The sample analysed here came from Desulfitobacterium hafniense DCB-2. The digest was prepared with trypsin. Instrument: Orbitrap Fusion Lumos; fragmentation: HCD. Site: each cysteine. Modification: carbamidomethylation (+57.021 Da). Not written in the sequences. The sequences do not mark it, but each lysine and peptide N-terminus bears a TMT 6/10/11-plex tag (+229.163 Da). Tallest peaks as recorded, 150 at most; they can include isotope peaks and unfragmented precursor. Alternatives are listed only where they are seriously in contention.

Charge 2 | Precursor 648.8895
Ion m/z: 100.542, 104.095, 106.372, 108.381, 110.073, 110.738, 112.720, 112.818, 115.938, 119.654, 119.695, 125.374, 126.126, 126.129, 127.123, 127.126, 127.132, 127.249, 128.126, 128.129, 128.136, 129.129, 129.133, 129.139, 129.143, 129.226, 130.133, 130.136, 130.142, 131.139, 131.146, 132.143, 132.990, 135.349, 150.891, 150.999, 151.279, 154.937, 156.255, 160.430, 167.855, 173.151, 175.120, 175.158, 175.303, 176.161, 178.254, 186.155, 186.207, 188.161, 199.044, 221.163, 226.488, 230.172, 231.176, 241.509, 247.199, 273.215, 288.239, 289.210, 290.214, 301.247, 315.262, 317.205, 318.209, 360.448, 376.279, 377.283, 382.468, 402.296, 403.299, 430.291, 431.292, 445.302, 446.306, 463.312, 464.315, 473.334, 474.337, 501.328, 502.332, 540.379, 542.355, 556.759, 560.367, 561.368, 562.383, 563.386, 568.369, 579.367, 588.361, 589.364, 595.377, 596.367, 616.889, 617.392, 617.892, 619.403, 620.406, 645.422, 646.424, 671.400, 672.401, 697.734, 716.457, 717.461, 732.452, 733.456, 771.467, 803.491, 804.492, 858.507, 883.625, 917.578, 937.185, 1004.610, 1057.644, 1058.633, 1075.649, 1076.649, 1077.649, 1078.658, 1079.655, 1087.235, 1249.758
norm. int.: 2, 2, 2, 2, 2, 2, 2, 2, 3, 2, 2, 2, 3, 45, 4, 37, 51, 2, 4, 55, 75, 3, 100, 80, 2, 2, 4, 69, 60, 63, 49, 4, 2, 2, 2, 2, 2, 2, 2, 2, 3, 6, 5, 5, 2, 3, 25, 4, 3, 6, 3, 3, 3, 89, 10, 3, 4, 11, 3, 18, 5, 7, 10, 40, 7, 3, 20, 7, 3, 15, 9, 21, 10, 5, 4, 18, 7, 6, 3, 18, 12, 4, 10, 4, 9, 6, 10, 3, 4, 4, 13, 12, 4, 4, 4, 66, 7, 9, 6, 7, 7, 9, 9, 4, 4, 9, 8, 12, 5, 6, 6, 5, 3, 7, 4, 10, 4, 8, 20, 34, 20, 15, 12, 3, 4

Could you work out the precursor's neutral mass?
Taking the proton mass 1.00728 off the m/z and then multiplying by 2 gives 1295.764 Da.

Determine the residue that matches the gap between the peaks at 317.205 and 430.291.
Peak-to-peak difference 113.086; matches leucine or isoleucine (L/I), residue mass 113.084.

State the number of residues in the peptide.
8 residues in total.

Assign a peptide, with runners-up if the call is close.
{"SLASM[+15.9949]VSK": 0.99}

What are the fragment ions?
126.126 reporter ion; 126.129 reporter ion; 127.123 reporter ion; 127.126 reporter ion; 127.132 reporter ion; 128.126 reporter ion; 128.129 reporter ion; 128.136 reporter ion; 129.129 reporter ion; 129.133 reporter ion; 129.139 reporter ion; 129.143 reporter ion; 130.133 reporter ion; 130.136 reporter ion; 130.142 reporter ion; 131.139 reporter ion; 131.146 reporter ion; 132.143 reporter ion isotope; 230.172 intact tag; 231.176 intact tag isotope; 289.210 a1; 290.214 a1 isotope; 317.205 b1; 318.209 b1 isotope; 376.279 y1; 377.283 y1 isotope; 402.296 a2; 430.291 b2; 431.292 b2 isotope; 445.302 y2-H2O; 463.312 y2; 464.315 y2 isotope; 473.334 a3; 474.337 a3 isotope; 501.328 b3; 502.332 b3 isotope; 560.367 a4; 561.368 a4 isotope; 562.383 y3; 563.386 y3 isotope; 588.361 b4; 616.889 p-CH4SO^2+; 645.422 y4-CH4SO; 671.400 b5-CH4SO; 732.452 y5-CH4SO; 803.491 y6-CH4SO; 804.492 y6-CH4SO isotope

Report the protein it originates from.
Methyl-accepting chemotaxis sensory transducer (Dhaf_1373, B8G2B1), residues 184 to 191.

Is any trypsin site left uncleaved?
No missed sites.